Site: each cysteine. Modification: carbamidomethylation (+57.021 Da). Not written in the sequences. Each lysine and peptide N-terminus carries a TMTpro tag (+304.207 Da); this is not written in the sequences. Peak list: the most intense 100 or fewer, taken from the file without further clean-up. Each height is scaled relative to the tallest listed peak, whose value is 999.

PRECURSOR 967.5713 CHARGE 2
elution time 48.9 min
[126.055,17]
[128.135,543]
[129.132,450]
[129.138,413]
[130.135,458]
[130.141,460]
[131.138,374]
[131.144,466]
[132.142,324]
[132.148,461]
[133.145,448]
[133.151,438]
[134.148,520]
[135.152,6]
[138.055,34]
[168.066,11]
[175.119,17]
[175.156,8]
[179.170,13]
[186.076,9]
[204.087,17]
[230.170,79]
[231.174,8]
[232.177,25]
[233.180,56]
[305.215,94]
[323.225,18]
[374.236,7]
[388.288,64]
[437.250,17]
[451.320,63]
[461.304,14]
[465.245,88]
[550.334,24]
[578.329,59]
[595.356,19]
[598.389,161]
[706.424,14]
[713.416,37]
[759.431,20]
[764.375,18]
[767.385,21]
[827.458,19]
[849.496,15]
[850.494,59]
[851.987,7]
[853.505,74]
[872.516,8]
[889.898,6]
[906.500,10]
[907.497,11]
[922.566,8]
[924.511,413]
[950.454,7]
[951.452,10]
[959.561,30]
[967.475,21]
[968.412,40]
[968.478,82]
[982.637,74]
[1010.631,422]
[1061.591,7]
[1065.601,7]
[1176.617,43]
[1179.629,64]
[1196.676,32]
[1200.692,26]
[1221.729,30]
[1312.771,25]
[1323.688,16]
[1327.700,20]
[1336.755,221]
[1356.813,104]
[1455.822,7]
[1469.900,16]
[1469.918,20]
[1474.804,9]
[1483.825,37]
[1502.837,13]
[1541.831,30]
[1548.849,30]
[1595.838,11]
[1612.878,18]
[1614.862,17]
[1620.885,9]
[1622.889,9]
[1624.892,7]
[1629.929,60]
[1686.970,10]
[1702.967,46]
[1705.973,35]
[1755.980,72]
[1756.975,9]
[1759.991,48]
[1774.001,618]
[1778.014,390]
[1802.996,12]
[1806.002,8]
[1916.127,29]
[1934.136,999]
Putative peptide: CIKPNDFK (0.99)
Molecular formula: C69[13C]21H147N15[15N]6O22S
Monoisotopic mass: 1933.1277 Da
Mass error: +0.2 ppm
Cleavages seen: 7 of 7
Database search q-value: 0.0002
Neutral mass: 1933.128 Da
Interpreted peaks: y(1) at 451.320, y(2) at 598.389, y(3) at 713.416, y(4) at 827.458, y(5) at 924.511, y(6) at 1356.813, y(7) at 1469.900, b(1) at 465.245, b(2) at 578.329, b(3) at 1010.631, b(5) at 1221.729, b(6) at 1336.755, b(7) at 1483.825, y(5)-H2O at 906.500, a(1) at 437.250, a(2) at 550.334, a(3) at 982.637, a(7) at 1455.822, p at 1934.136, internal KPND at 759.431, cleaved tag at 305.215, reporter at 128.135, reporter at 129.132, reporter at 129.138, reporter at 130.135, reporter at 130.141, reporter at 131.138, reporter at 131.144, reporter at 132.142, reporter at 132.148, reporter at 133.145, reporter at 133.151, reporter at 134.148, reporter at 135.152, y(5)-H2O 13C at 907.497

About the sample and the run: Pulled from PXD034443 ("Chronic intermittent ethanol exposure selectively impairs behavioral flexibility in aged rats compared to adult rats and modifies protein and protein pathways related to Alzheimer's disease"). Species of origin: Rattus norvegicus. Recorded for this sample: material: hippocampus; time: aged (70 weeks old at start); tmt mix: ethanol gavage and water gavage rats; fraction: 14. The enzyme used for digestion was trypsin. MS used: Q Exactive HF.